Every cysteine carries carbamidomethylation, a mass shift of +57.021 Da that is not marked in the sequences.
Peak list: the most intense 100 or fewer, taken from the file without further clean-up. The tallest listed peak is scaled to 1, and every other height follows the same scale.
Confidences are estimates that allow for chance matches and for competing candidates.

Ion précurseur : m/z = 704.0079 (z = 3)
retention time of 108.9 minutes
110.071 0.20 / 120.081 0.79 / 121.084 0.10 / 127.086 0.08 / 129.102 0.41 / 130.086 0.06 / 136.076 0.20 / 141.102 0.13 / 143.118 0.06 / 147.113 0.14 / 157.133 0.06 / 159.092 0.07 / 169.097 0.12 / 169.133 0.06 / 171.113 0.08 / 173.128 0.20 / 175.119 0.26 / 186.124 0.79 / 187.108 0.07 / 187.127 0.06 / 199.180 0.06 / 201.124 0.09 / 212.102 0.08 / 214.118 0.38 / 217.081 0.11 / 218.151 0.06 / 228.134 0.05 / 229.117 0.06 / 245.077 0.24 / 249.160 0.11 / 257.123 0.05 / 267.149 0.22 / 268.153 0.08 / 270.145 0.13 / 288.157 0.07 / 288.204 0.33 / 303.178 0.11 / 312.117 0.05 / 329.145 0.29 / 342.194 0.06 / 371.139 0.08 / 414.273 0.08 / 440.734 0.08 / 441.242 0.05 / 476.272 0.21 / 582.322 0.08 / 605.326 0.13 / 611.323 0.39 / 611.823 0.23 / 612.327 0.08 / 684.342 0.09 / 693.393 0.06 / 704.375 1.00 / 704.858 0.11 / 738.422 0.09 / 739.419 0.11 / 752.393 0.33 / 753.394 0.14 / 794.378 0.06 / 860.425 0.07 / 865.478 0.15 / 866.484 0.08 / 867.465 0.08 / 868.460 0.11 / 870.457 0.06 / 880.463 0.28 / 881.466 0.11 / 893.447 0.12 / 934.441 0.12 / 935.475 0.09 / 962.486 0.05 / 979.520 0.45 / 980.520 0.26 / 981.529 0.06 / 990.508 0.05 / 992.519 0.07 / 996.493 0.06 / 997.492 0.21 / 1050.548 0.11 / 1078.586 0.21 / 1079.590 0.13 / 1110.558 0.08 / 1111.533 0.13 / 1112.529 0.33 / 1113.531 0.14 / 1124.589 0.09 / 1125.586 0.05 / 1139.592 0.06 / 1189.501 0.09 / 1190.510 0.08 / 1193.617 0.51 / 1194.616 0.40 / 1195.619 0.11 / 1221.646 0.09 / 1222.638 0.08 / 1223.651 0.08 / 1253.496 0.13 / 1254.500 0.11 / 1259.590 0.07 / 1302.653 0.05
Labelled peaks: y1 +R 175.12; y2 +I 288.20; y6 684.34; y8 +PV 880.46; y8²⁺ 440.73; y10 +PF 1124.59; y11 +P 1221.65; y11²⁺ 611.32; b3-H2O 371.14; imm(H) 110.07; imm(F) 120.08; imm(W) 159.09; imm(F) iso1 121.08; y11²⁺ iso1 611.82; y11²⁺ iso2 612.33; y8 iso1 881.47; y10 iso1 1125.59
Assignment: EMQQWSVPPFPVSGHDIR (confidence 0.90)
Calculated mass: 2109.0102 Da
Error: -3.9 ppm
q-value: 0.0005
Precursor neutral mass: 2109.002 Da
Order not shown by the fragments: E1-V7, P9-F10, P11-V12, S13-D16
Likely co-fragmented peptide: NVDVNLFESTIR/2 at m/z 703.87, with b2 214.12; b3 329.15; y5 605.33; y6 752.39; y7 865.48; y8 979.52; y9 1078.59; y10 1193.62

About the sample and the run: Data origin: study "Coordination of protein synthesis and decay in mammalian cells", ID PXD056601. Source species: Mus musculus. Proteolytic enzyme: trypsin. Acquired on Orbitrap Exploris 480 with HCD.